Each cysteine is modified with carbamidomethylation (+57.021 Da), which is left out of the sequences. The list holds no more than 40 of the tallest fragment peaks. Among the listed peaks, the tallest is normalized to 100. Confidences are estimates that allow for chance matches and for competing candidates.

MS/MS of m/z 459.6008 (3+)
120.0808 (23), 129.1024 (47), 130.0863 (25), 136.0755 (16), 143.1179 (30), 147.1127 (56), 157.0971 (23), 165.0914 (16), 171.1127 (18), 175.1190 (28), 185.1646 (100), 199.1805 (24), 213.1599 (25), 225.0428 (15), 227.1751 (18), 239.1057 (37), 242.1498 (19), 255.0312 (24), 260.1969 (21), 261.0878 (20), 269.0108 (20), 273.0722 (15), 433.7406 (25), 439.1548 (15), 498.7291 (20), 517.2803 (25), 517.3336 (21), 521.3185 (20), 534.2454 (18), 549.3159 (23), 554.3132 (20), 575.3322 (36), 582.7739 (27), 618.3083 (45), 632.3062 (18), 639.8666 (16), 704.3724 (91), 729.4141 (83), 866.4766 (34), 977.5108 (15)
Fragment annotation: 147.1127 y1 +K, 260.1969 y2 +L, 517.3336 y5 +GTV, 729.4141 y7 +PD, 866.4766 y8 +H, 433.7406 y8²⁺, 554.3132 y10²⁺ +LQ, 157.0971 b2 +VG, 130.0863 y1-NH3, 977.5108 y9-NH3, 129.1024 a2
Peptide matches:
#1 VGILQHPDGTVLK (99%)
Mods: none; Calculated mass: 1375.7823 Da; Precursor error: -1.3 ppm; Matched intensity: 32%; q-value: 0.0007; Taxon: Homo sapiens; Observed mass: 1375.781 Da; Stretches of unproven order: V1-G2, L4-Q5, P7-D8, G9-V11

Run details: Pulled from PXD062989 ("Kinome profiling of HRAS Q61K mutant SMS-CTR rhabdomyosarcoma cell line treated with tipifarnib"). The sample originates from Homo sapiens. The sample: strain: SMS-CTR; material: rhabdomyosarcoma cell line; genotype: HRAS Q61K mutant; extract: multiplexed kinase inhibitor bead enrichment. The sample was digested using trypsin. Measured on Q Exactive HF (HCD).